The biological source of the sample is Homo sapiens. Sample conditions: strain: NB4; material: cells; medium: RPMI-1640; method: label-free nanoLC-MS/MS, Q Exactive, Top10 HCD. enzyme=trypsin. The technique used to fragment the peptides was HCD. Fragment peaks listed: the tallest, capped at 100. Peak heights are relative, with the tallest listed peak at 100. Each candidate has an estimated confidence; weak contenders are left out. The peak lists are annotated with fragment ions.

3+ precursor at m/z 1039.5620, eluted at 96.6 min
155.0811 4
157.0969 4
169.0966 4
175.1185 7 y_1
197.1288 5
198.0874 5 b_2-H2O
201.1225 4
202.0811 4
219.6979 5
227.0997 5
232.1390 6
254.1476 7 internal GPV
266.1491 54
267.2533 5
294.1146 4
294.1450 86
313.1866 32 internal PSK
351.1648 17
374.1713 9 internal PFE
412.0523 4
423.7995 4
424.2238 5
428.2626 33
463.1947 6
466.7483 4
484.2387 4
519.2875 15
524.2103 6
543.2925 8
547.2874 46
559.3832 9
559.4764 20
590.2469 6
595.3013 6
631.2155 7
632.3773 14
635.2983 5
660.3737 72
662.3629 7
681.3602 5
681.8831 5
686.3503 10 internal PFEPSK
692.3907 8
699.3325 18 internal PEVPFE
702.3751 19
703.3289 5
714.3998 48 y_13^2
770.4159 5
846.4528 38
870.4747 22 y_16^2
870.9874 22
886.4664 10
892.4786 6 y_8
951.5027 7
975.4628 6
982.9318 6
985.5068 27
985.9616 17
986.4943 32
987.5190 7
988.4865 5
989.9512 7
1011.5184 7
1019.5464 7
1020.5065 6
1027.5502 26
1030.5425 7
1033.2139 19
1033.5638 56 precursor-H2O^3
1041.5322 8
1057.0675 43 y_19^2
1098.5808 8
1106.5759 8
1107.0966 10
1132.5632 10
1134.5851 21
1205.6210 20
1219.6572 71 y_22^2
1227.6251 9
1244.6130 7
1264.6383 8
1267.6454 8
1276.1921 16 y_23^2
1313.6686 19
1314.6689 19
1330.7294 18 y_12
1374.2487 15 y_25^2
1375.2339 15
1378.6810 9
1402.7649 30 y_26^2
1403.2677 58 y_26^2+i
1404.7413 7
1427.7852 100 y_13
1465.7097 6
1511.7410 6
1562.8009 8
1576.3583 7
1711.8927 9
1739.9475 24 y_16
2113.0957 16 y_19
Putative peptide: [+43.0058]-ATPGPVIPEVPFEPSKPPVIEGLSPTVYR [fairly confident]
Modified residues: carbamylation on the N-terminus | Calculated monoisotopic mass: 3115.6594 Da | Error: +1.5 ppm | Bonds covered: 10 of 28 | From protein: HIG1 domain family member 2A, mitochondrial (HIGD2A, Q9BW72) | Species: Homo sapiens